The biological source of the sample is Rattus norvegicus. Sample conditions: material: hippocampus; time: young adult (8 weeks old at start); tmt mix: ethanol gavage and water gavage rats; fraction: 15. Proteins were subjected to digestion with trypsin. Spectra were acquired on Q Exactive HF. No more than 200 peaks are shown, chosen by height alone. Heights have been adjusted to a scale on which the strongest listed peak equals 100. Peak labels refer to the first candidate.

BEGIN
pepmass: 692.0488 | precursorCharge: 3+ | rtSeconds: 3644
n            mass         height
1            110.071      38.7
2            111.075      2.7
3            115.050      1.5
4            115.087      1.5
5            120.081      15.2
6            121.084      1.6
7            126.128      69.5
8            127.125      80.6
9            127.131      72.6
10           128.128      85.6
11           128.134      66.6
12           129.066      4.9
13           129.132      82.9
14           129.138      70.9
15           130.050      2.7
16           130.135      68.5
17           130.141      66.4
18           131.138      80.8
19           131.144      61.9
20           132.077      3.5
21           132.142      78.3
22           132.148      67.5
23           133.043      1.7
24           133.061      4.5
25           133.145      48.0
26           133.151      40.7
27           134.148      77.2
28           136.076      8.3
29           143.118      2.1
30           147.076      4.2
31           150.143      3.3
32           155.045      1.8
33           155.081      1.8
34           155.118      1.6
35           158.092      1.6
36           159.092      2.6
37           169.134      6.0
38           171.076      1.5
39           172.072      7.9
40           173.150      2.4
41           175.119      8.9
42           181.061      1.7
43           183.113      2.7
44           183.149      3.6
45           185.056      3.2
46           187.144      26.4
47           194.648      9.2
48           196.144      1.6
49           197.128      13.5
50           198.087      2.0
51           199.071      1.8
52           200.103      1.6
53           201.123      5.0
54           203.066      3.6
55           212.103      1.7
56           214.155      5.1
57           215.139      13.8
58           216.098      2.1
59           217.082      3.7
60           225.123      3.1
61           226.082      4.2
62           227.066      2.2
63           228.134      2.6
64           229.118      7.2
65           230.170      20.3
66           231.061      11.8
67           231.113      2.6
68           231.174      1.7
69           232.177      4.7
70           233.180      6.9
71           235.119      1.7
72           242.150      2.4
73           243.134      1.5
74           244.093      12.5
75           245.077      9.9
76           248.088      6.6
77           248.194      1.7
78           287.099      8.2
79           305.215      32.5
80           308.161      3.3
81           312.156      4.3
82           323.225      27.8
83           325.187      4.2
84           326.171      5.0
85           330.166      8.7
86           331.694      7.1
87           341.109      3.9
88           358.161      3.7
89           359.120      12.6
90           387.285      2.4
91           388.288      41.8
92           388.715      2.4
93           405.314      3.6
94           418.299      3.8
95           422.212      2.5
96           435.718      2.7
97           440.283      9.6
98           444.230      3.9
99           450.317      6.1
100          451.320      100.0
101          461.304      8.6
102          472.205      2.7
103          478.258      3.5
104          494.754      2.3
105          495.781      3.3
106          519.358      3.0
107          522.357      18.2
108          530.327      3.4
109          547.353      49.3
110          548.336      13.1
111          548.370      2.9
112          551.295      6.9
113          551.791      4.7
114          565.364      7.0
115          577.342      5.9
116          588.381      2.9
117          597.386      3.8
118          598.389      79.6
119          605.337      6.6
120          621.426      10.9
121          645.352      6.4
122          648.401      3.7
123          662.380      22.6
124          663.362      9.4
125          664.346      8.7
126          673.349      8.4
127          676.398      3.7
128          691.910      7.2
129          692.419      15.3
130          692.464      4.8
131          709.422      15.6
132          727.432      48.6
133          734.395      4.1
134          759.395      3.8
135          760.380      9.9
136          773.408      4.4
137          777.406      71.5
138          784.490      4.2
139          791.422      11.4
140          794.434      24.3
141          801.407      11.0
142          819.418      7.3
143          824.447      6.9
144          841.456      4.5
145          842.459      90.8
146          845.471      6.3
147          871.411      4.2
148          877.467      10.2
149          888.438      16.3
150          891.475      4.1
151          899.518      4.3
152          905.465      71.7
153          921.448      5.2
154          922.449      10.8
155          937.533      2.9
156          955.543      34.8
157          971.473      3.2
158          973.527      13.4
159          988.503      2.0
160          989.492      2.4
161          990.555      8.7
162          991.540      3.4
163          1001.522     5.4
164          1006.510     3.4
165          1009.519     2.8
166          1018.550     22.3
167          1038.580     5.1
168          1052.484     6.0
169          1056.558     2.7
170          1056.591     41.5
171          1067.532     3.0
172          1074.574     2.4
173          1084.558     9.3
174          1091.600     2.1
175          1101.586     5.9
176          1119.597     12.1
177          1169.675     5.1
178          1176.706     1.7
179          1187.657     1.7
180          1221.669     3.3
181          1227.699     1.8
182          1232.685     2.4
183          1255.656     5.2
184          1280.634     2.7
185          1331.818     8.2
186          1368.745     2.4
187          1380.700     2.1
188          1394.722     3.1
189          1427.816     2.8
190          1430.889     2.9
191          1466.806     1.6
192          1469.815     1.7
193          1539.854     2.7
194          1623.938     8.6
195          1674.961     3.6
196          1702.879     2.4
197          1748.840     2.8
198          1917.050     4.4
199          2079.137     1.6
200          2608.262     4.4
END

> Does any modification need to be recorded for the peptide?
Yes, the peptide carries a TMTpro tag on K2 and a TMTpro tag on K12.

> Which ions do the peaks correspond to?
451.320 (y1) | 598.389 (y2) | 727.432 (y3) | 842.459 (y4) | 955.543 (y5) | 1056.591 (y6) | 1169.675 (y7) | 547.353 (b2) | 662.380 (b3) | 331.694 (b3^2+) | 777.406 (b4) | 905.465 (b5) | 1018.550 (b6) | 1119.597 (b7) | 1232.685 (b8) | 709.422 (y3-18) | 824.447 (y4-18) | 937.533 (y5-18) | 1038.580 (y6-18) | 530.327 (b2-17) | 645.352 (b3-17) | 759.395 (b4-18) | 760.380 (b4-17) | 888.438 (b5-17) | 444.230 (b5-18^2+) | 1001.522 (b6-17) | 1101.586 (b7-18) | 551.295 (b7-18^2+) | 519.358 (a2) | 877.467 (a5) | 990.555 (a6) | 1091.600 (a7) | 187.144 (internal IT-28) | 197.128 (internal IT-18) | 201.123 (internal LD-28) | 203.066 (internal DD-28) | 214.155 (internal QI-28) | 215.139 (internal IT) | 216.098 (internal DQ-28) | 217.082 (internal DE-28) | 227.066 (internal DE-18) | 229.118 (internal LD) | 231.061 (internal DD) | 242.150 (internal QI) | 244.093 (internal DQ) | 245.077 (internal DE) | 312.156 (internal TLD-18) | 330.166 (internal TLD) | 358.161 (internal LDE) | 359.120 (internal DDQ) | 472.205 (internal DDQI) | 548.336 (internal K[TMTpro]D) | 663.362 (internal K[TMTpro]DD) | 791.422 (internal K[TMTpro]DDQ) | 120.081 (Imm-F) | 305.215 (cleaved tag) | 126.128 (tag reporter) | 127.125 (tag reporter) | 127.131 (tag reporter) | 128.128 (tag reporter) | 128.134 (tag reporter) | 129.132 (tag reporter) | 129.138 (tag reporter) | 130.135 (tag reporter) | 130.141 (tag reporter) | 131.138 (tag reporter) | 131.144 (tag reporter) | 132.142 (tag reporter) | 132.148 (tag reporter) | 133.145 (tag reporter) | 133.151 (tag reporter) | 134.148 (tag reporter) | 121.084 (Imm-F iso1)

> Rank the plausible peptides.
NK[TMTpro]DDQITLDEFK[TMTpro] (near certain)

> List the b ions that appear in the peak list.
b2, b3, b4, b5, b6, b7 and b8.

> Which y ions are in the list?
y1, y2, y3, y4, y5, y6 and y7.

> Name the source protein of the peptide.
Visinin-like protein 1 (Vsnl1, P62762), residues 161 to 172.